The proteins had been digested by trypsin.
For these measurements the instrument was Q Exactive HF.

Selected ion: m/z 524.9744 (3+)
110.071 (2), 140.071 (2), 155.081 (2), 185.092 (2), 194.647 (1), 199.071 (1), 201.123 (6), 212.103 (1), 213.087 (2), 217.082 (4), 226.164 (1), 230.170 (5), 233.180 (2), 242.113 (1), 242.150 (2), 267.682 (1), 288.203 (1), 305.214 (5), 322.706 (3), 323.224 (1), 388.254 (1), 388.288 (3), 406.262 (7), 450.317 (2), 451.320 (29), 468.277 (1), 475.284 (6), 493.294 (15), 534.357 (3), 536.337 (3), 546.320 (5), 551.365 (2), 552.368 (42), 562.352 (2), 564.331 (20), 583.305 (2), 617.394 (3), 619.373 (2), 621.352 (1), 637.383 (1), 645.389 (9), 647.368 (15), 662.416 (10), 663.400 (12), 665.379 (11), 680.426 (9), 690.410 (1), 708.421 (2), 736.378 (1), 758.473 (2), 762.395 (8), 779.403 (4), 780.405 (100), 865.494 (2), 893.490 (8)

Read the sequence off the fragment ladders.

At charge 3+, a precursor m/z of 524.9744 gives a neutral mass of 1571.901 Da.

In the y series, reading runs from the C-terminus and begins at water plus a proton (19.018):
y1 451.320: +432.302 = K(+304.21)
y2 552.368: +101.048 = T
y3 680.426: +128.058 = Q
The whole peptide (MH+) lies 892.48 above the last y ion, matching a gap that this step does not resolve

We read the b series from the N-terminus, starting from a proton (1.007):
b1 406.262: +405.255 = T with the terminal +304.21
b2 493.294: +87.032 = S
b3 564.331: +71.037 = A
b4 665.379: +101.048 = T
b5 780.405: +115.026 = D
b6 893.490: +113.085 = L/I
Step from the last b ion to MH+ less water: 661.41 = a gap that this step does not resolve

Sequence matched: (+304.21)-TSATDLQTK(+304.21) (theoretical mass 1571.902 Da). The steps do not tell L from I, so the letters chosen there are not shown by the ladders.

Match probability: 99%
Annotation:
451.320 y1
226.164 y1++
552.368 y2
680.426 y3
406.262 b1
493.294 b2
564.331 b3
665.379 b4
780.405 b5
893.490 b6
534.357 y2-H2O
267.682 y2-H2O++
662.416 y3-H2O
663.400 y3-NH3
388.254 y4-H2O++
475.284 b2-H2O
546.320 b3-H2O
647.368 b4-H2O
762.395 b5-H2O
536.337 a3
637.383 a4
865.494 a6
199.071 TD-H2O internal
217.082 TD internal
242.150 LQ internal
305.214 intact tag